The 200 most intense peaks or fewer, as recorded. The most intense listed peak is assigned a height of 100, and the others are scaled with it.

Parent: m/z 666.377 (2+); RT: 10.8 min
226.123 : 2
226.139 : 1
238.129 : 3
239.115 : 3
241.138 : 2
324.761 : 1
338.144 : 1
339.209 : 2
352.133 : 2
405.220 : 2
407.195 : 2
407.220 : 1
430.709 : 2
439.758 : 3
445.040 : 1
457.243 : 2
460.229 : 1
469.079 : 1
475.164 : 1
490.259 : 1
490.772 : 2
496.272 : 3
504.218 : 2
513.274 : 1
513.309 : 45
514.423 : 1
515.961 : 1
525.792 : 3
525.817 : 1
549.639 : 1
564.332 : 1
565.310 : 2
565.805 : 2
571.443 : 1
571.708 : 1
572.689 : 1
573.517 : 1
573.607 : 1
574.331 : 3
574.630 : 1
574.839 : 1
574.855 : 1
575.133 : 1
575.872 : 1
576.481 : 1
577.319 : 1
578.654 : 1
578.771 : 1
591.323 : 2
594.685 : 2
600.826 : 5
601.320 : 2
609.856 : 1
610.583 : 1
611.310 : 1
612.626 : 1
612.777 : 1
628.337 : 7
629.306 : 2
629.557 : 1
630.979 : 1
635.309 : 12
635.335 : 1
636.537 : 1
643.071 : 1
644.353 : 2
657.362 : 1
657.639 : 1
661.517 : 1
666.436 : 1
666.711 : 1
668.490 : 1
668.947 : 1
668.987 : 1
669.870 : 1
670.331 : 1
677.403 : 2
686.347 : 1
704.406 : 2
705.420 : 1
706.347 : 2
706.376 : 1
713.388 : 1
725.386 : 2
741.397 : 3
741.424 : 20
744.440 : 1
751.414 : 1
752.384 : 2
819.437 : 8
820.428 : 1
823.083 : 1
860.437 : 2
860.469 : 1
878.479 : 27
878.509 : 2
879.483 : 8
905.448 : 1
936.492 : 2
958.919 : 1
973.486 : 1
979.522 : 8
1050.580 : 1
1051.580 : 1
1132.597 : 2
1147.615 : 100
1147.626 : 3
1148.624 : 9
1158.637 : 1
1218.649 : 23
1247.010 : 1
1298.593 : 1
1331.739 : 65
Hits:
1. IAPATHLDPQLR [99%]
Modified residues: none | Formula: C59H98N18O17 | Calculated monoisotopic mass: 1330.7357 Da | Intensity explained: 55% | Neutral mass: 1330.739 Da | Cleavage: one end was not made by the enzyme | Order not shown by the fragments: P9-R12
Peak annotations:
490.259,y8++
513.309,y4+
525.792,y9++
565.310,y10-H2O++
565.805,y10-NH3++
591.323,b6+
600.826,y11-H2O++
601.320,y11-NH3++
611.310,y5-NH3+
628.337,y5+
635.309,int. PATHLD
657.362,precursor-H2O++
704.406,b7+
741.424,y6+
819.437,b8+
860.469,y7-H2O+
878.479,y7+
879.483,y7+ iso1
979.522,y8+
1050.580,y9+
1051.580,y9+ iso1
1147.626,y10+
1218.649,y11+
1331.739,precursor+

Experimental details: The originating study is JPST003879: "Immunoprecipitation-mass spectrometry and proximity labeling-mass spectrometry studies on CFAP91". The material is from Mus musculus. The peptides come from proteins digested with trypsin.